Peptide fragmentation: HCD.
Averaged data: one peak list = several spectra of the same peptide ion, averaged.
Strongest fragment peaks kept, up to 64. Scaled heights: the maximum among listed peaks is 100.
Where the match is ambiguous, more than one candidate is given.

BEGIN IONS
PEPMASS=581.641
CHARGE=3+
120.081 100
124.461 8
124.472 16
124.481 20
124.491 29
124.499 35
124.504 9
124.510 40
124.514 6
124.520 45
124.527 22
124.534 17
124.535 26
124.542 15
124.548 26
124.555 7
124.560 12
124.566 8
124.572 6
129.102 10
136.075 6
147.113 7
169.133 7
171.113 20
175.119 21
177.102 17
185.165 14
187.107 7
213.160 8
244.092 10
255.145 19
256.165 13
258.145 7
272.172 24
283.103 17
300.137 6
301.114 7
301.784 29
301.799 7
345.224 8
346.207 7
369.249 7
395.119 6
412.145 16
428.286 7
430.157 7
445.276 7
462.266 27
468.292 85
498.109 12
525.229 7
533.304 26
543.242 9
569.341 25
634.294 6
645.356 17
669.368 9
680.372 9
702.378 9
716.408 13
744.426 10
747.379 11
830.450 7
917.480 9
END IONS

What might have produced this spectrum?
EGNEIIVASNFTPVPR 0.99

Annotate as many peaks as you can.
120.081 = immonium F; 468.292 = y4; 569.341 = y5; 272.172 = y2; 175.119 = y1; 255.145 = y2-NH3; 283.103 = b3-H2O; 412.145 = b4-H2O; 716.408 = y6; 917.480 = y8; 543.242 = b5; 525.229 = b5-H2O; 258.145 = int. VAS; 301.114 = b3; 830.450 = y7; 430.157 = b4

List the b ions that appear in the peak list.
b3, b4 and b5.

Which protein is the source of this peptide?
1,4-alpha-glucan branching enzyme GlgB (glgB, P07762), residues 647 to 662.

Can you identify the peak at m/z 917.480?
For m/z 917.480, the assignment is y8: the last 8 residues (SNFTPVPR), charge 1+.